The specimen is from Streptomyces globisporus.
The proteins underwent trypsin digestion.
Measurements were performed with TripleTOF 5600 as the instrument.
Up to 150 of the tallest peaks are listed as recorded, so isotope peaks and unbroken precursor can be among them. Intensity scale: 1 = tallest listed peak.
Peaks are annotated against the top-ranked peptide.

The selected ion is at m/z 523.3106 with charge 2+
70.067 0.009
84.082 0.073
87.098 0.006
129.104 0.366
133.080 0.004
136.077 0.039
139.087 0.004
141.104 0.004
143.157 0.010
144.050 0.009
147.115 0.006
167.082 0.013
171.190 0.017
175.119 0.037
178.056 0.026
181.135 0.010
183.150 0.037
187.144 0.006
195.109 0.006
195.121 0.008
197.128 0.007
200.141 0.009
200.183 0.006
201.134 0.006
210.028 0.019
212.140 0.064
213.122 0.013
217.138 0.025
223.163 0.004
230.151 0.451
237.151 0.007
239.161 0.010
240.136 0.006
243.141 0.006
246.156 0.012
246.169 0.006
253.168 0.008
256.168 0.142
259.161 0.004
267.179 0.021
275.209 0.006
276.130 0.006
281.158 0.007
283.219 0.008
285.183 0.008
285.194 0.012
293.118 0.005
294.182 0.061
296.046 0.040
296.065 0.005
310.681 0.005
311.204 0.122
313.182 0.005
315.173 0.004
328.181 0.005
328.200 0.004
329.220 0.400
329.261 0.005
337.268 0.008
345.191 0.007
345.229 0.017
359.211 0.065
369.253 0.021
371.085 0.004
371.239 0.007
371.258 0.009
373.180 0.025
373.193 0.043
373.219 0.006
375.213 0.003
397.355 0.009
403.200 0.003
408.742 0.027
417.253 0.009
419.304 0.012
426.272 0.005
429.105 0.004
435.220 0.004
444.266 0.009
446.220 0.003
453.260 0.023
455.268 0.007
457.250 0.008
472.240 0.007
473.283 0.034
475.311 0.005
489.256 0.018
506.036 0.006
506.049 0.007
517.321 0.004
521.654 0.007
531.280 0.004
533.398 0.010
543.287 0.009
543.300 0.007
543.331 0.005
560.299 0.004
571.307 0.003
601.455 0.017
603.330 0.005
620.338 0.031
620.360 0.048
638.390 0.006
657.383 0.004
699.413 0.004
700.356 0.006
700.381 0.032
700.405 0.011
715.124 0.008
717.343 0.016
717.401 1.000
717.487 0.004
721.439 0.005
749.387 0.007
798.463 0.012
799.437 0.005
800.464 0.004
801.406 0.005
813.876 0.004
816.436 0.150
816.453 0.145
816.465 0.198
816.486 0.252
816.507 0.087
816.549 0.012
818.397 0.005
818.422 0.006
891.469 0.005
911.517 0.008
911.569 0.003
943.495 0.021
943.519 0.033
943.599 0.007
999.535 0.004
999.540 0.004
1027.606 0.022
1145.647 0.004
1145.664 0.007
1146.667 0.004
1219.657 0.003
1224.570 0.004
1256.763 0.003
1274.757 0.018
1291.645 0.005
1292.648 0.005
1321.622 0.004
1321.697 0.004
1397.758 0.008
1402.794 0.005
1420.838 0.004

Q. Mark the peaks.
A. [(70.067, "imm(P)"), (84.082, "imm(K-17)"), (175.119, "y1"), (197.128, "int VP"), (212.140, "b2-18"), (213.122, "b2-17"), (230.151, "b2"), (237.151, "y4^2+"), (246.156, "y2"), (310.681, "y5^2+"), (311.204, "b3-18"), (328.200, "y3-17"), (329.220, "b3"), (345.229, "y3"), (359.211, "y6^2+"), (408.742, "y7^2+"), (426.272, "b4"), (473.283, "y4"), (603.330, "y5-17"), (620.360, "y5"), (700.381, "y6-17"), (717.401, "y6"), (799.437, "y7-17"), (800.464, "b7"), (816.465, "y7")]

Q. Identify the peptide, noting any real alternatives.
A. TKVPFQVAR
Confidence: confident, 99%

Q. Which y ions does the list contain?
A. y1, y2, y3, y4, y5, y6 and y7.

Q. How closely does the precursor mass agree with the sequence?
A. Calculation gives m/z 523.3113, hence an error of -1.3 ppm.

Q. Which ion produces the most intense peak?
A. The peak at m/z 717.401 is assigned to y6, which represents the last 6 residues (PFQVAR), charge 1+.

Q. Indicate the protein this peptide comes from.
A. Small ribosomal subunit protein uS4 (rpsD, A0ABM9H140), residues 147 to 155.